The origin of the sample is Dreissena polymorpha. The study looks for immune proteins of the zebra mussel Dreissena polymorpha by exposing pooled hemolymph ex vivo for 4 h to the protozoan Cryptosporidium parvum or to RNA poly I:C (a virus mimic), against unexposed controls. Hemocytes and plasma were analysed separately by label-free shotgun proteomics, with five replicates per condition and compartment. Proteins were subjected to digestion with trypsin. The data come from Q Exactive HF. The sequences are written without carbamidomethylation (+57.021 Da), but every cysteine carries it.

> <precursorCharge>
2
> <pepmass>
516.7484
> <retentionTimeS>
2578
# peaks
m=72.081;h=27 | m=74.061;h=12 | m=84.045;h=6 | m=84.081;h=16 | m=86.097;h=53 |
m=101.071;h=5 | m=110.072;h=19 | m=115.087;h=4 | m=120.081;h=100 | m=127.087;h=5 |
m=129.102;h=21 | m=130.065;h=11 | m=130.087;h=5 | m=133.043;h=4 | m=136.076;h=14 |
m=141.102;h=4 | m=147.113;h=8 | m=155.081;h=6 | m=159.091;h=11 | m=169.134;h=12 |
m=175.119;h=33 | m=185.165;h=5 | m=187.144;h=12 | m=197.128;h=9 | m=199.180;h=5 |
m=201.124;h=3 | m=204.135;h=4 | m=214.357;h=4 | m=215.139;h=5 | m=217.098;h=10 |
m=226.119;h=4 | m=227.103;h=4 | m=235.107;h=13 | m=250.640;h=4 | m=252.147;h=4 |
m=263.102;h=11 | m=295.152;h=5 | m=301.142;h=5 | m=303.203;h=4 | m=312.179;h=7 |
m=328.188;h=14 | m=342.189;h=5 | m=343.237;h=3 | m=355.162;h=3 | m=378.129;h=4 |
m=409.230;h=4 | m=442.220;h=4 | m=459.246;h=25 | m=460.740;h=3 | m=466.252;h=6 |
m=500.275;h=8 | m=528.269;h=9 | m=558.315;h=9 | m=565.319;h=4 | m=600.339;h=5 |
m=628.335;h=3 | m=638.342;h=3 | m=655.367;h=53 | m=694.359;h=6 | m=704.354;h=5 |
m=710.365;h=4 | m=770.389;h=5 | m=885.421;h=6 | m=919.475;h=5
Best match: FDDPVFHR - very strong, 99%
Modifications: none | Molecular formula: C48H65N13O13 | Theoretical neutral mass: 1031.4825 Da | Error: -0.2 ppm | Share of listed intensity explained: 52% | Protein match: Maltase (DPMN_083432, A0A9D3Y8W0) | Order taken from the database: none
Marked peaks: 120.081 Imm-F, 655.367 y5, 175.119 y1, 72.081 Imm-V, 459.246 y3, 110.072 Imm-H, 328.188 y5++, 235.107 a2, 169.134 internal PV-CO, 263.102 b2, 197.128 internal PV, 558.315 y4, 312.179 y2, 885.421 y7, 770.389 y6, 295.152 y2-NH3, 378.129 b3, 442.220 y3-NH3, 638.342 y5-NH3